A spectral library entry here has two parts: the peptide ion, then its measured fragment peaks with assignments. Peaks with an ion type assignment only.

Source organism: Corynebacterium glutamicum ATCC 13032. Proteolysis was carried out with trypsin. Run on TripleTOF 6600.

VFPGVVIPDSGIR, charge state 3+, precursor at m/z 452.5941
120.082 / 39.2 (immonium F)
175.118 / 29.7 (y_1)
254.152 / 90.3 (PGV internal)
345.218 / 10.0 (y_3)
353.219 / 26.6 (PGVV internal)
432.259 / 100.0 (y_4)
547.283 / 39.8 (y_5)
627.311 / 15.5 (y_6-NH3)
644.341 / 66.0 (y_6)
757.418 / 10.1 (y_7)
1012.584 / 6.6 (y_10)
Match confidence: firm

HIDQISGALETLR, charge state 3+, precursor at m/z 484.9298
110.071 / 78.5 (immonium H)
158.094 / 30.0 (y_1-NH3)
175.119 / 91.8 (y_1)
223.156 / 66.6 (a_2)
243.135 / 20.2 (LE internal)
251.150 / 68.6 (b_2)
348.167 / 57.1 (b_3-H2O)
366.177 / 26.8 (b_3)
476.225 / 26.2 (b_4-H2O)
494.235 / 79.9 (b_4)
518.295 / 45.7 (y_4)
631.381 / 100.0 (y_5)
733.351 / 23.9 (b_7-H2O)
759.432 / 53.4 (y_7)
846.470 / 64.2 (y_8)
Match confidence: firm